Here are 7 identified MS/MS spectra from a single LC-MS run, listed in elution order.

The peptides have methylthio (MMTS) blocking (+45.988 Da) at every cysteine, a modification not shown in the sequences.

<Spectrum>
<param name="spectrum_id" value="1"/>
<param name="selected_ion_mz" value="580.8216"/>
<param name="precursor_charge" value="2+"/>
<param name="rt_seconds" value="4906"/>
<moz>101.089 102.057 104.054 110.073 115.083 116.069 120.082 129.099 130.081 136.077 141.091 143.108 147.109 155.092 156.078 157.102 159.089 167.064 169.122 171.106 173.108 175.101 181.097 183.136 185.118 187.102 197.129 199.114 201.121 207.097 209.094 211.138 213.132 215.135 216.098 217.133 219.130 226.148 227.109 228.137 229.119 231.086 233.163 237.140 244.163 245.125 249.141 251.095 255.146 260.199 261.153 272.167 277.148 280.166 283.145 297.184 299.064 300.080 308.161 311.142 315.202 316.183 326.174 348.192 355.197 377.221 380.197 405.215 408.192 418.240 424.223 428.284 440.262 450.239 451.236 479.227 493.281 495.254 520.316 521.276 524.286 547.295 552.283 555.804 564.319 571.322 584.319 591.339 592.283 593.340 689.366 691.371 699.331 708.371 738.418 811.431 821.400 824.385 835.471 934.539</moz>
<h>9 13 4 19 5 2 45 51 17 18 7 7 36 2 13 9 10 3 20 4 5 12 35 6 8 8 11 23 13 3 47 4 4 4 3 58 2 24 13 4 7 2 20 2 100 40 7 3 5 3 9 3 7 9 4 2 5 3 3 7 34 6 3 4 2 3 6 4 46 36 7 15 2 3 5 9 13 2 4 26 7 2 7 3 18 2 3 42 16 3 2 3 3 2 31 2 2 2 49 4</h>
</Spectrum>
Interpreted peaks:
* 244.163 = y2
* 315.202 = y3
* 428.284 = y4
* 738.418 = y6
* 835.471 = y7
* 418.240 = y7++
* 934.539 = y8
* 326.174 = b3
* 209.094 = b2-H2O
* 308.161 = b3-H2O
* 405.215 = b4-H2O
* 552.283 = b5-H2O
* 102.057 = a1
* 348.192 = int. YLA
* 408.192 = int. PFY
* 424.223 = int. FYL
* 521.276 = int. PFYL
* 689.366 = int. PFYLAP
* 120.082 = Imm-F
* 136.077 = Imm-Y
Top hit: EPVPFYLAPK (99%)
Modifications: none
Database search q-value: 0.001
Measured neutral mass: 1159.629 Da
Order not shown by the fragments: E1-P2, F5-Y6, P9-K10

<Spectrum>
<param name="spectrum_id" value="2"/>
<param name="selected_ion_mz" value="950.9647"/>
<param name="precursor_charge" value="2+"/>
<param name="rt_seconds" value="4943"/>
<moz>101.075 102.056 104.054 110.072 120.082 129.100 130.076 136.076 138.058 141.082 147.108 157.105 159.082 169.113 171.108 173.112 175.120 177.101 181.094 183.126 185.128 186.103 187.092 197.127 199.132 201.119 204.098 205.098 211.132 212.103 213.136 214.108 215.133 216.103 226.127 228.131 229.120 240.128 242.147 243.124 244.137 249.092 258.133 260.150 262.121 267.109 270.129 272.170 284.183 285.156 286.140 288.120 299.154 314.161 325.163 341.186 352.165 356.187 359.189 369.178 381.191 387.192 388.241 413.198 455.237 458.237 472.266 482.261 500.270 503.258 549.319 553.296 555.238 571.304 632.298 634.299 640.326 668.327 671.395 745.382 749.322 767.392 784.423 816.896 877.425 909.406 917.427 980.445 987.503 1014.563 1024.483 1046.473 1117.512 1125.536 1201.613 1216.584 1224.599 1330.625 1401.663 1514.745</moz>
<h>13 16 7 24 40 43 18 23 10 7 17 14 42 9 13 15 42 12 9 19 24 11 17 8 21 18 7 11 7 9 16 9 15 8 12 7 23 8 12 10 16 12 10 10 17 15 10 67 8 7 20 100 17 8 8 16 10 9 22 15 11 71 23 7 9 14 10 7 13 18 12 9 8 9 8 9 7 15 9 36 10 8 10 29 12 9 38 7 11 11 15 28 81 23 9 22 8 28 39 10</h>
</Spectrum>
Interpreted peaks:
* 175.120 = y1
* 503.258 = y4
* 632.298 = y5
* 745.382 = y6
* 917.427 = y8
* 1046.473 = y9
* 1117.512 = y10
* 1216.584 = y11
* 1330.625 = y12
* 1401.663 = y13
* 1514.745 = y14
* 288.120 = b3
* 387.192 = b4
* 500.270 = b5
* 571.304 = b6
* 784.423 = b8
* 369.178 = b4-H2O
* 482.261 = b5-H2O
* 553.296 = b6-H2O
* 668.327 = b7-NH3
* 767.392 = b8-NH3
* 1024.483 = b11-NH3
* 285.156 = int. ANV
* 286.140 = int. GEV
* 102.056 = Imm-E
Top hit: TGEVIANVAEGDLEDVNR (99%)
Modifications: none
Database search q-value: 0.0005
Measured neutral mass: 1899.915 Da
Order not shown by the fragments: T1-E3, G11-D12, D15-N17

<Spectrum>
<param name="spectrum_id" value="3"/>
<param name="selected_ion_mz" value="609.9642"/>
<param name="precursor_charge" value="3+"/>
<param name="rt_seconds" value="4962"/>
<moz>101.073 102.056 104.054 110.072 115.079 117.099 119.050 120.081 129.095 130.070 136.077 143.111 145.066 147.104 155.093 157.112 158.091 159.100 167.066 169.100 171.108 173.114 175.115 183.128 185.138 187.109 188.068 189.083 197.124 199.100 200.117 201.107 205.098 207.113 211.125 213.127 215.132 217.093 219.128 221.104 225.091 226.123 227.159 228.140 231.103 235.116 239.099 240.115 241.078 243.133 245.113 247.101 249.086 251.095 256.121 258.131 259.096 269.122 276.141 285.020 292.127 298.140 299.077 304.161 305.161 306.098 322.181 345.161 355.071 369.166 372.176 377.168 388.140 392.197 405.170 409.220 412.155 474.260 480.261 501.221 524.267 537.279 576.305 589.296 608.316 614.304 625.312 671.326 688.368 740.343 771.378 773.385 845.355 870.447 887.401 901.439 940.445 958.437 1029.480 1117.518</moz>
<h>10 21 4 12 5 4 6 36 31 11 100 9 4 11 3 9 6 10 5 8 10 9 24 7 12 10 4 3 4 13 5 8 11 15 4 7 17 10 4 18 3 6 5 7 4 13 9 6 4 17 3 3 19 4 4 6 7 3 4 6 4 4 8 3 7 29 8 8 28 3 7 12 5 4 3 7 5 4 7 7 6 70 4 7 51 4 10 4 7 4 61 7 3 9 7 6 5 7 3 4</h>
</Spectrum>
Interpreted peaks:
* 409.220 = y3
* 480.261 = y4
* 537.279 = y5
* 608.316 = y6
* 771.378 = y7
* 870.447 = y8
* 243.133 = b2
* 372.176 = b3
* 501.221 = b4
* 614.304 = b5
* 671.326 = b6
* 887.401 = b8
* 958.437 = b9
* 158.091 = y1-NH3
* 305.161 = y2-NH3
* 392.197 = y3-NH3
* 740.343 = b7-H2O
* 102.056 = Imm-E
* 120.081 = Imm-F
* 136.077 = Imm-Y
Top hit: IEEELGSEAVYAGASFR (99%)
Modifications: none
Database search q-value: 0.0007
Measured neutral mass: 1826.871 Da
Order not shown by the fragments: I1-E2, S7-E8, S15-R17

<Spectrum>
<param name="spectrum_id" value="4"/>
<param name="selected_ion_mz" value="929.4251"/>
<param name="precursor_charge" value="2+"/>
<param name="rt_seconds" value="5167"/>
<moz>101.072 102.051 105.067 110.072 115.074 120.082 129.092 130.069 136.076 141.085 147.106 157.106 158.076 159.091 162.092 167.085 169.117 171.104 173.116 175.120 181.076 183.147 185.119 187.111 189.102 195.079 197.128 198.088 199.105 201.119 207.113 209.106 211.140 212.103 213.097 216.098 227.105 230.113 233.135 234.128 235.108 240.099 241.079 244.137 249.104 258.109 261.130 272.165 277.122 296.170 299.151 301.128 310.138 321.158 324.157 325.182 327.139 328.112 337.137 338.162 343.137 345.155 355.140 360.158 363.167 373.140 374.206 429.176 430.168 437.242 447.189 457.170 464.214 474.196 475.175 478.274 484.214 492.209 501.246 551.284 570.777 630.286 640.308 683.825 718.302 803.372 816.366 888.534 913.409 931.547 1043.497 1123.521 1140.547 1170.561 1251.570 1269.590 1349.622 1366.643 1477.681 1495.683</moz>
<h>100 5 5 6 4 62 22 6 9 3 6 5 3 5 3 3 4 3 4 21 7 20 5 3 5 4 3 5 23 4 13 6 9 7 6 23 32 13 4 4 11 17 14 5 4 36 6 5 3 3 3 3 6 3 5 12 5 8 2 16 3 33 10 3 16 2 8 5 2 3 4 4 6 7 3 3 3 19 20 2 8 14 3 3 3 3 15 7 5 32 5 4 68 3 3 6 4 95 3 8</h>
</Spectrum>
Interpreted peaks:
* 175.120 = y1
* 501.246 = y3
* 630.286 = y4
* 816.366 = y5
* 1043.497 = y7
* 1140.547 = y8
* 570.777 = y8++
* 1269.590 = y9
* 1366.643 = y10
* 683.825 = y10++
* 1495.683 = y11
* 235.108 = b2
* 363.167 = b3
* 492.209 = b4
* 718.302 = b6
* 321.158 = y2-NH3
* 1123.521 = y8-NH3
* 1251.570 = y9-H2O
* 1349.622 = y10-NH3
* 1477.681 = y11-H2O
* 803.372 = y12-H2O++
* 345.155 = b3-H2O
* 474.196 = b4-H2O
* 207.113 = a2
* 464.214 = a4
* 198.088 = int. SQ-H2O
* 216.098 = int. SQ
* 230.113 = int. QE-CO
* 240.099 = int. QE-H2O
* 258.109 = int. QE
* 301.128 = int. NW
* 324.157 = int. PEP
* 437.242 = int. PEPI
* 551.284 = int. PEPIN
* 640.308 = int. PINWE
* 101.072 = Imm-Q
* 120.082 = Imm-F
* 136.076 = Imm-Y
* 159.091 = Imm-W
Top hit: FSQEPEPINWEYYR (99%)
Modifications: none
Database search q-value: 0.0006
Measured neutral mass: 1856.836 Da
Order not shown by the fragments: F1-S2, I8-N9

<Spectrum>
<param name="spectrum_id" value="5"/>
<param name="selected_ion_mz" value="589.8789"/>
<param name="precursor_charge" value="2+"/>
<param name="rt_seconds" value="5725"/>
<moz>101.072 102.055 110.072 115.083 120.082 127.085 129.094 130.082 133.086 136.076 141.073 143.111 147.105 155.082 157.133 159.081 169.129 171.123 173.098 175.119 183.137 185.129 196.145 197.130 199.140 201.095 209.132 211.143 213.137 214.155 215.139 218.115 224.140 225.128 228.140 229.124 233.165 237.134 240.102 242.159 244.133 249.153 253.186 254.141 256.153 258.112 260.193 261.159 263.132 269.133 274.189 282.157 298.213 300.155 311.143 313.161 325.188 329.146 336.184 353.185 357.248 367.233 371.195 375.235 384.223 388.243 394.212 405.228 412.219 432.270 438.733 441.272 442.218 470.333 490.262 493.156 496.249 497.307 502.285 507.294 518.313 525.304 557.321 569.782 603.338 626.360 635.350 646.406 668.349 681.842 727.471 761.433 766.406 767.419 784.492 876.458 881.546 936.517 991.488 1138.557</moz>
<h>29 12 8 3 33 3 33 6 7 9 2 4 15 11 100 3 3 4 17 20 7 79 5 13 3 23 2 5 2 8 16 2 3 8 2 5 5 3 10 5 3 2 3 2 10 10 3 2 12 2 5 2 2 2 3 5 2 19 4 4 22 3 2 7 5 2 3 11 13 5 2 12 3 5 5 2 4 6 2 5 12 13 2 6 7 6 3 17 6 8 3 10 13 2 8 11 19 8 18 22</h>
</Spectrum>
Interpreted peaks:
* 260.193 = y2
* 357.248 = y3
* 470.333 = y4
* 727.471 = y7
* 784.492 = y8
* 881.546 = y9
* 441.272 = y9++
* 185.129 = b2
* 298.213 = b3
* 432.270 = y9-H2O++
* 157.133 = a2
* 367.233 = int. GVIP
* 412.219 = int. PGTGV
* 525.304 = int. PGTGVI
Top hit: LALPGTGVIPLK (99%)
Modifications: none
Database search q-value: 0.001
Measured neutral mass: 1177.743 Da
Order not shown by the fragments: L1-A2, T6-V8, L11-K12
Further peaks fit a co-eluting peptide: ALAEQLFDDDKLMVR, charge 3, m/z 588.64; its peaks: y1 175.119, y2 274.189, y3 405.228, y4 518.313, y5 646.406, y6 761.433, y7 876.458, y8 991.488, y9 1138.557

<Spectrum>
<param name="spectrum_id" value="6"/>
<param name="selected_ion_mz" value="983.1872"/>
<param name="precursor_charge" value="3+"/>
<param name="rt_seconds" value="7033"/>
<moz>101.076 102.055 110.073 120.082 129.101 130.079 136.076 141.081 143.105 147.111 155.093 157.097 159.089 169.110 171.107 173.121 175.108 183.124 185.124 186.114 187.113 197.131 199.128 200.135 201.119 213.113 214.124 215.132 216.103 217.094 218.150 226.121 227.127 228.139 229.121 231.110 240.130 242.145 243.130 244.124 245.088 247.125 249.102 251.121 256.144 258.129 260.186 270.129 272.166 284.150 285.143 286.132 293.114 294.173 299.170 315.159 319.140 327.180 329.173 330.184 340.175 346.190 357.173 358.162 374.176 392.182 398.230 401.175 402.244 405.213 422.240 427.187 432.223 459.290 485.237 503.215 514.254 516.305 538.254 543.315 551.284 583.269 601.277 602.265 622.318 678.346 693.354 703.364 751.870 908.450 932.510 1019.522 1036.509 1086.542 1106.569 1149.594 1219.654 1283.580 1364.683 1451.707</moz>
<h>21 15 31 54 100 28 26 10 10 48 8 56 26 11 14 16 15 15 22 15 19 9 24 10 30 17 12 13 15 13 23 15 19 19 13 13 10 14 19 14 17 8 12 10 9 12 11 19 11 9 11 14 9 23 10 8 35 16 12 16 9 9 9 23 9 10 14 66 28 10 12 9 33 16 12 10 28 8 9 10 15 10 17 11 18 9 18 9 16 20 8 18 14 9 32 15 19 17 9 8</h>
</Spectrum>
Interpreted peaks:
* 147.111 = y1
* 218.150 = y2
* 459.290 = y4
* 703.364 = y6
* 932.510 = y8
* 1019.522 = y9
* 1106.569 = y10
* 1219.654 = y11
* 503.215 = b5
* 1086.542 = b10
* 751.870 = b14++
* 129.101 = y1-H2O
* 357.173 = b7-NH3++
* 678.346 = b13-H2O++
* 102.055 = Imm-E
Top hit: ASESQVKENISSLELLISSTKEDLQAK (90%)
Modifications: none
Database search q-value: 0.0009
Measured neutral mass: 2946.540 Da
Order not shown by the fragments: A1-Q5, V6-I10, S11-E14, T20-K21, E22-D23, L24-Q25

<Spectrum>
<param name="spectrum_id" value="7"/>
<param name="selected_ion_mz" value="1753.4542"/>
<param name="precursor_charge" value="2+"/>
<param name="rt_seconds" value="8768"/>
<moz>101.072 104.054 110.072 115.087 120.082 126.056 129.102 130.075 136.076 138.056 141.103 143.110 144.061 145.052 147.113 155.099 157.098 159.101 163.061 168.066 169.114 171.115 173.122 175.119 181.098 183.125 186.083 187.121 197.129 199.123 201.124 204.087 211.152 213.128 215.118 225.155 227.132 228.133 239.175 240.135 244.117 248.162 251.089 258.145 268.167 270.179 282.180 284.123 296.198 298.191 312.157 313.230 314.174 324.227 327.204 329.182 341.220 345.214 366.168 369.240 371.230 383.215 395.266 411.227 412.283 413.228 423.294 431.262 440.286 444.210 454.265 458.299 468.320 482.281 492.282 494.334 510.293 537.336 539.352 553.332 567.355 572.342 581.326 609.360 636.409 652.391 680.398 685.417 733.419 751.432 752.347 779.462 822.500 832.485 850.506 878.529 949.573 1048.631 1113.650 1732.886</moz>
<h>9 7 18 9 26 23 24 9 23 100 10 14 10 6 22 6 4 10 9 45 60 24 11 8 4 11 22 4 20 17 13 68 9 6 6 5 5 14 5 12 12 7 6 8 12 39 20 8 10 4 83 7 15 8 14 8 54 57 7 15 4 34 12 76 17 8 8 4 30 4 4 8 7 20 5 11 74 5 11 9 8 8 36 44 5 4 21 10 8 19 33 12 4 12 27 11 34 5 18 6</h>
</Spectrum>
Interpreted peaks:
* 147.113 = y1
* 248.162 = y2
* 345.214 = y3
* 458.299 = y4
* 572.342 = y5
* 685.417 = y6
* 157.098 = b2
* 270.179 = b3
* 440.286 = b5
* 537.336 = b6
* 636.409 = b7
* 751.432 = b8
* 850.506 = b9
* 949.573 = b10
* 1048.631 = b11
* 327.204 = y3-H2O
* 733.419 = b8-H2O
* 832.485 = b9-H2O
* 129.102 = a2
* 268.167 = int. VAP
* 296.198 = int. VVP
* 312.157 = int. PVD
* 341.220 = int. QVL
* 395.266 = int. VVVP
* 411.227 = int. PVDV
* 510.293 = int. PVDVV
* 609.360 = int. PVDVVV
* 101.072 = Imm-Q
* 120.082 = Imm-F
Top hit: VGLVAPVDVVVPPGNTGLDPSQTSFFQVLNIPTK (90%)
Modifications: none
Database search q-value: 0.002
Measured neutral mass: 3504.894 Da
Order not shown by the fragments: V1-G2, V4-A5, P12-V28

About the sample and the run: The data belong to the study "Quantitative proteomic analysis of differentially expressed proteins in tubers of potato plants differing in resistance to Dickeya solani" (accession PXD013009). The material is from Solanum tuberosum. The study compares tuber proteomes of potato cultivars and diploid Solanum hybrid clones that are highly resistant or susceptible to the soft-rot bacterium Dickeya solani. Tubers were wounded and inoculated with bacteria, mock-inoculated with water, or left intact, and sampled 8 hours later for label-free proteomics. Sample conditions: material: tuber tissue. The peptides result from digestion with trypsin. The peptides were measured on Q Exactive.